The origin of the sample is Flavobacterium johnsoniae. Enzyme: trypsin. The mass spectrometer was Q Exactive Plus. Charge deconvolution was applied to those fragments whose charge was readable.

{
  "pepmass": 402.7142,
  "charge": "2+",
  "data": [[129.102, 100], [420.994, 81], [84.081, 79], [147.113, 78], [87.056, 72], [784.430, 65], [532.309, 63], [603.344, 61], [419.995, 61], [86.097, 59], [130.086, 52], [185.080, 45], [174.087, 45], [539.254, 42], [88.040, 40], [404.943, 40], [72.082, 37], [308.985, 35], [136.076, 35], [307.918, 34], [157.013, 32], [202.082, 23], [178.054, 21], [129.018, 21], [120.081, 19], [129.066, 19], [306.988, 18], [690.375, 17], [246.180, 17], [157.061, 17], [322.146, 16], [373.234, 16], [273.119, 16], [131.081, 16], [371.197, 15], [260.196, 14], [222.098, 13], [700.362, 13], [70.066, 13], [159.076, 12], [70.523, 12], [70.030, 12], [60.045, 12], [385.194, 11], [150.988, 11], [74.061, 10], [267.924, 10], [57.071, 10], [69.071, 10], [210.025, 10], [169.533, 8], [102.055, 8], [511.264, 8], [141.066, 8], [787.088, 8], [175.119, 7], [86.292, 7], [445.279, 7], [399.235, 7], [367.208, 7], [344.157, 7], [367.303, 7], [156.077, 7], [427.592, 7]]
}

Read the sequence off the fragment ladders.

The precursor, m/z 402.7142 with charge state 2+, has neutral mass 803.414 Da.

The y ladder begins at 19.018 (water plus a proton) and is read from the C-terminus:
y1 147.113: +128.095 = K
y2 260.196: +113.083 = L/I
y4 445.279: +185.083 = possibly A + N, or G + Q
y5 532.309: +87.030 = S
y6 603.344: +71.035 = A
y7 690.375: +87.031 = S
Delta (MH+ - last y): 114.05 = N

We read the b series from the N-terminus, starting from a proton (1.007):
b2 202.082: +201.075 = possibly N + S
b3 273.119: +71.037 = A

These steps get as far as NSAS<185.083>LK, leaving the gaps open. Leu and Ile weigh the same, so both are written L.

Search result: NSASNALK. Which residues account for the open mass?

NA weighs 185.080, for the gap of 185.083.
The peptide's calculated mass is 803.414 Da.

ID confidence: 99%
Peak identities: 147.113 = y1, 260.196 = y2, 445.279 = y4, 532.309 = y5, 603.344 = y6, 690.375 = y7, 202.082 = b2, 273.119 = b3, 129.102 = y1-H2O, 130.086 = y1-NH3, 87.056 = a1, 174.087 = a2, 344.157 = int(ASNA), 60.045 = Imm-S, 84.081 = Imm-K-NH3, 86.097 = Imm-L/I